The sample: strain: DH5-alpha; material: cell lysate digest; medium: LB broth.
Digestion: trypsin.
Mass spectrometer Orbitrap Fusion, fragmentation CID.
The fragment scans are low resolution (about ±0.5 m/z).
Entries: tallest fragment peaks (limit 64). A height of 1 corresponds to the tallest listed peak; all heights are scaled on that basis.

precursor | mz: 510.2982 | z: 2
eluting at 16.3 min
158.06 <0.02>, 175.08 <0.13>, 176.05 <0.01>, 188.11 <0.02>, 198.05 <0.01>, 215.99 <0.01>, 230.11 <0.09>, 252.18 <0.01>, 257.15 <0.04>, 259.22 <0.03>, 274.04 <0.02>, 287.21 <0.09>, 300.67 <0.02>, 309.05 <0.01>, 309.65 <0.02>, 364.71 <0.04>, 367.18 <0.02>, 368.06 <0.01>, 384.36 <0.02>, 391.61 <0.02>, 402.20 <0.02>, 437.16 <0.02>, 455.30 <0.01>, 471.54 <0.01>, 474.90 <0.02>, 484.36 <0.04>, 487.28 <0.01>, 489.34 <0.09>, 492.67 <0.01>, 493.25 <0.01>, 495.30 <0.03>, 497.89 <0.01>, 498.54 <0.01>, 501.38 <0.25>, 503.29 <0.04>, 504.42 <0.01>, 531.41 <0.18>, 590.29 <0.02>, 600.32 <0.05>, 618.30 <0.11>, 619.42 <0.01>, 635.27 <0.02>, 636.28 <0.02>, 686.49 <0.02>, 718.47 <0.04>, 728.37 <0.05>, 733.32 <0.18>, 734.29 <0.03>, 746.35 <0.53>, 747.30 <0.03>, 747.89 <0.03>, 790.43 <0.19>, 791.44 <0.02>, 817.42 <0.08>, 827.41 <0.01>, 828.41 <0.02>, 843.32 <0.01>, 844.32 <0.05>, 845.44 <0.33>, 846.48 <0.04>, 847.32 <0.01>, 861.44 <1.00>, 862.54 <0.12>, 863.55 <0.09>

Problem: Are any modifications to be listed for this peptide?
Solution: Yes, the peptide carries a TMT 6/10/11-plex tag on the N-terminus.

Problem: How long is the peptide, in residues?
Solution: 7 residues.

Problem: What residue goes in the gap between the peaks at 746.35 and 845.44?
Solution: Between the peaks lies a gap of 99.09, matching valine (V), for which the residue mass is 99.07.

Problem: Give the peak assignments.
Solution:
* 175.08 = y1
* 489.34 = y4
* 733.32 = y6
* 287.21 = b1
* 531.41 = b3
* 618.30 = b4
* 746.35 = b5
* 845.44 = b6
* 158.06 = y1-17
* 257.15 = y2-17
* 600.32 = b4-18
* 728.37 = b5-18
* 259.22 = a1
* 503.29 = a3
* 718.47 = a5
* 817.42 = a6
* 501.38 = precursor-18^2+
* 619.42 = b4 M+1
* 734.29 = y6 M+1
* 747.30 = b5 M+1
* 846.48 = b6 M+1

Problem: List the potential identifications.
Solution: [TMT6plex]-GPFSQVR
Confidence in the match: 99%

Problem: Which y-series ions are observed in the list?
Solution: y1, y4 and y6.

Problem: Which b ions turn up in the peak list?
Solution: b1, b3, b4, b5 and b6.

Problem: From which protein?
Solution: KHG/KDPG aldolase (eda, P0A957), residues 151 to 157.

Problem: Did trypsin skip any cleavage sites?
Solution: No missed cleavages.